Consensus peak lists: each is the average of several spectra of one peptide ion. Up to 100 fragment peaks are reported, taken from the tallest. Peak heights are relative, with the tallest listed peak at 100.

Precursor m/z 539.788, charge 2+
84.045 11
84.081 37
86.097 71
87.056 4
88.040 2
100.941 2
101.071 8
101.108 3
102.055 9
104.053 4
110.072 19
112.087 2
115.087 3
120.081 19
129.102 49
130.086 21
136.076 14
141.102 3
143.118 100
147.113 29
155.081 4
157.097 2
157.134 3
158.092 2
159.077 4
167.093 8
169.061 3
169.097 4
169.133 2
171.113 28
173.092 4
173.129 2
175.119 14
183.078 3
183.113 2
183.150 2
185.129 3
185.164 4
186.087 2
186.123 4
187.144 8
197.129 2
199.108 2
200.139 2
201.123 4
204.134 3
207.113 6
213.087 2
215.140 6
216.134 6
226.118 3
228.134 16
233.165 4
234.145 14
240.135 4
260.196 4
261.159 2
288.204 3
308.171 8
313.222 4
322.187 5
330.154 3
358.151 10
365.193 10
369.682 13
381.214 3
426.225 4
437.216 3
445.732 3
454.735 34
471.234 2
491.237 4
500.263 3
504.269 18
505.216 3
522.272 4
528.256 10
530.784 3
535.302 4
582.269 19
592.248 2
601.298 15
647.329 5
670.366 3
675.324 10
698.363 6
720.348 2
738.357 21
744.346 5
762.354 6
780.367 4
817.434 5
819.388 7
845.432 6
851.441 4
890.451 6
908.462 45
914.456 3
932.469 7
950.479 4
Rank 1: AVGLHY[+57.0215]FSK 99%
Formula: C51H75N13O13
Intensity explained: 71%
Organism: Escherichia coli
Order taken from the database: none
Ions assigned: 147.113 [y1], 234.145 [y2], 381.214 [y3], 601.298 [y4], 738.357 [y5], 369.682 [y5^2+], 851.441 [y6], 426.225 [y6^2+], 908.462 [y7], 454.735 [y7^2+], 504.269 [y8^2+], 171.113 [b2], 228.134 [b3], 698.363 [b6], 845.432 [b7], 932.469 [b8], 129.102 [y1-18], 130.086 [y1-17], 216.134 [y2-18], 720.348 [y5-18], 890.451 [y7-18], 445.732 [y7-18^2+], 914.456 [b8-18], 143.118 [a2], 200.139 [a3], 670.366 [a6], 817.434 [a7], 530.784 [parent-18^2+], 157.097 [int. VG], 308.171 [int. GLH], 330.154 [int. HY[+57.0215]-28], 358.151 [int. HY[+57.0215]], 471.234 [int. LHY[+57.0215]], 505.216 [int. HY[+57.0215]F], 528.256 [int. GLHY[+57.0215]], 592.248 [int. HY[+57.0215]FS], 84.081 [immonium K-17], 86.097 [immonium L/I], 101.108 [immonium K], 110.072 [immonium H], 120.081 [immonium F], 136.076 [immonium Y]

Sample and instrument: The sample was sourced from Escherichia coli. The peptide ions were fragmented by HCD.